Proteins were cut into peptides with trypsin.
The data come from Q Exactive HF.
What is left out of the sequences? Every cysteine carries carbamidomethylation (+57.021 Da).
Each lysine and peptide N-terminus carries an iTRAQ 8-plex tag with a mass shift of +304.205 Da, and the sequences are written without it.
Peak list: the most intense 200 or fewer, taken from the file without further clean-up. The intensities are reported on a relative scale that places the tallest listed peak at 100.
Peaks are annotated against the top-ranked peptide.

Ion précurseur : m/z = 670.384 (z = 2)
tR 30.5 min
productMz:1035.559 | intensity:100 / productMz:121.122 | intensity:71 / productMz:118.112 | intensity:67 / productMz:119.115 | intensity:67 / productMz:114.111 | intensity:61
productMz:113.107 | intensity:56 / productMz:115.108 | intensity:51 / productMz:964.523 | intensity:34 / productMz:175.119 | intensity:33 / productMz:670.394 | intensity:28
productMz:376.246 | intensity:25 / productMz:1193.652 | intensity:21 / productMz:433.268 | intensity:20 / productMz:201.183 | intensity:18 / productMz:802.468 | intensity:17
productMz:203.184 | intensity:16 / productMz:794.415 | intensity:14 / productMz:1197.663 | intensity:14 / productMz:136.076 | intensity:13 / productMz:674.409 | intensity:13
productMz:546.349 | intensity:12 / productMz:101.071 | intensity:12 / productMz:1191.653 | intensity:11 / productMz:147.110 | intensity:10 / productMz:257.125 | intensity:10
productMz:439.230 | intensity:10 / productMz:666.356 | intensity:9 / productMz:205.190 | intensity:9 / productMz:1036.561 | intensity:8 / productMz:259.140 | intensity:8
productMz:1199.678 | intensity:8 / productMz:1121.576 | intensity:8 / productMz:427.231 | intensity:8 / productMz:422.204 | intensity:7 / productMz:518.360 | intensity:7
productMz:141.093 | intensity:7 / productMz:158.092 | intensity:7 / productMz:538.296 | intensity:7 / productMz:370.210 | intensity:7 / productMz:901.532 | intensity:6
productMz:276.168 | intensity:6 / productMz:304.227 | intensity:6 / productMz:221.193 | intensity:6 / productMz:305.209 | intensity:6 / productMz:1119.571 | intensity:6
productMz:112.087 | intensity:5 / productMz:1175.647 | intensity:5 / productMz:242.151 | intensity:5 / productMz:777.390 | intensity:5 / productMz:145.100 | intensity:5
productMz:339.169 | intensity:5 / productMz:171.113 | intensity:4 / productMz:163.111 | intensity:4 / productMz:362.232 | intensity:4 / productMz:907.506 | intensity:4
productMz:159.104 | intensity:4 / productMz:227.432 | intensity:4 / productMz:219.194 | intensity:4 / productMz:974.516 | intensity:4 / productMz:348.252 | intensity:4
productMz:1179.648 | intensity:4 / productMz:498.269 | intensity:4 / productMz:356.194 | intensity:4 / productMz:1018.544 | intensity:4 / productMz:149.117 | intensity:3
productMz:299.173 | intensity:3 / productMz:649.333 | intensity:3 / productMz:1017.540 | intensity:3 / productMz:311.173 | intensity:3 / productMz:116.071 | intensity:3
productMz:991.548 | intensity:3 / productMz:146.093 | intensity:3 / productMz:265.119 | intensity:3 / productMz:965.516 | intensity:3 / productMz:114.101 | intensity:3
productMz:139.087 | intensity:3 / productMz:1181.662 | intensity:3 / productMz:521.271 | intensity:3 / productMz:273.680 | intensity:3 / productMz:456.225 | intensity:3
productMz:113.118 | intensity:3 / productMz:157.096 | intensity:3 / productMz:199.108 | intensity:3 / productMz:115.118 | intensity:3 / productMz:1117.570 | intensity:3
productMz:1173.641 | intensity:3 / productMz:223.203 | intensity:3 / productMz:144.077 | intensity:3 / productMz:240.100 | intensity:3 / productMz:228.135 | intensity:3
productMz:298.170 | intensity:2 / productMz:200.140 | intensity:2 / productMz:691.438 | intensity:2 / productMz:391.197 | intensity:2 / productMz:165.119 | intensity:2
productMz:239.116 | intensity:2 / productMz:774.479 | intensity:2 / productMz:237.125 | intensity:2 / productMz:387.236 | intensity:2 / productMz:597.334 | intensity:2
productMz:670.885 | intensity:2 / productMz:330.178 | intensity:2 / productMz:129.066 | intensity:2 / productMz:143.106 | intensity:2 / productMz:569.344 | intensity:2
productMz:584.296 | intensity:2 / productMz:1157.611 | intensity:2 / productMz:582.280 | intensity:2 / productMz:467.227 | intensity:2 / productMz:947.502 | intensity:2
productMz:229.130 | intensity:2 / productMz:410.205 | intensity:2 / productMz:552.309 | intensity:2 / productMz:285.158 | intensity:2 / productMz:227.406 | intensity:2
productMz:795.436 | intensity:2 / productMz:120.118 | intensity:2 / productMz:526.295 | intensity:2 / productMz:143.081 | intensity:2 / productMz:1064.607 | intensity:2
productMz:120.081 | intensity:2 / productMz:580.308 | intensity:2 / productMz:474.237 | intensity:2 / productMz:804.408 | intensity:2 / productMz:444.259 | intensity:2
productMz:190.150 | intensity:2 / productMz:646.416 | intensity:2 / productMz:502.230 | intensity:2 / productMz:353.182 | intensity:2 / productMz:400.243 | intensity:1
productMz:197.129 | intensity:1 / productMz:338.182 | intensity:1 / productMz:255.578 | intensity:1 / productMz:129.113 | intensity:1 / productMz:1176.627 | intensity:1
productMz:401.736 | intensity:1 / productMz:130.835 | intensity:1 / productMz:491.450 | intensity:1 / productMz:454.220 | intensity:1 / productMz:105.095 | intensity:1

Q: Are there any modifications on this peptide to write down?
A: No modification to report.

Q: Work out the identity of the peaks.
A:
101.071 → immonium Q
112.087 → immonium R-NH3
113.107 → reporter ion
113.118 → reporter ion
114.111 → reporter ion
115.108 → reporter ion
115.118 → reporter ion
118.112 → reporter ion
119.115 → reporter ion
120.118 → reporter ion
121.122 → reporter ion
129.113 → immonium R
136.076 → immonium Y
158.092 → y1-NH3
175.119 → y1
259.140 → y2-NH3
276.168 → y2
299.173 → int. GIQ
305.209 → intact tag
348.252 → a1
356.194 → int. QQV
370.210 → int. IQQ
376.246 → b1
391.197 → int. QVY
422.204 → y3-NH3
427.231 → int. GIQQ
433.268 → b2
439.230 → y3
518.360 → a3
521.271 → y4-NH3
538.296 → y4
546.349 → b3
646.416 → a4
649.333 → y5-NH3
666.356 → y5
674.409 → b4
774.479 → a5
777.390 → y6-NH3
794.415 → y6
802.468 → b5
901.532 → b6
907.506 → y7
947.502 → y8-NH3
964.523 → y8
1064.607 → b7

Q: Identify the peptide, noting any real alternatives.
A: AGIQQVYTR (prob. 99%)

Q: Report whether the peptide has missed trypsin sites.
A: Zero.

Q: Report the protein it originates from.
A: Cullin-1 (CUL1, A0A452G4S8), residues 26 to 34.

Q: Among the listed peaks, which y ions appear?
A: y1, y2, y3, y4, y5, y6, y7 and y8.